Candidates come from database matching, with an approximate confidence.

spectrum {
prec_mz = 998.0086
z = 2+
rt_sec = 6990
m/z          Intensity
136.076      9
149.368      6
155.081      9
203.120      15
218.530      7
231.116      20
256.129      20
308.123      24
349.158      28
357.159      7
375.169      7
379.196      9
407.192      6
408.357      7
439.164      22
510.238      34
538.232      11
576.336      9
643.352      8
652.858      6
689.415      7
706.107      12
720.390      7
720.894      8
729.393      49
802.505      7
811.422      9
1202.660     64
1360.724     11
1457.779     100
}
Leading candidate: MVSGYPGTPSSEILTTVQK (90%)
Modifications: none
Elemental formula: C87H143N21O30S
Precursor mass error: -0.2 ppm
Share of listed intensity explained: 80%
Source protein: Indolepyruvate oxidoreductase subunit IorA (NAMH_0992, B9L9T4)
Marked peaks:
  1457.779 y14
  1202.660 y11
  729.393 y14^2
  510.238 a5
  308.123 int. SGY
  231.116 b2
  256.129 int. PGT
  203.120 a2
  538.232 b5
  1360.724 y13
  136.076 imm. Y
  155.081 int. PG
  576.336 y5
  720.894 y14-H2O^2 isotope
  643.352 y12-H2O^2
  357.159 b4-H2O
  375.169 b4
  802.505 y7
  689.415 y6
  720.390 y14-H2O^2
  407.192 int. VSGY

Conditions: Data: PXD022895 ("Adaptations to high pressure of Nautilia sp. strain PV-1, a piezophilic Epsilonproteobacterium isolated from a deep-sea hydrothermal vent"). Taxon: Nautilia sp. PV-1. Cleavage enzyme: trypsin. Tandem mass spectra were obtained on Q Exactive HF.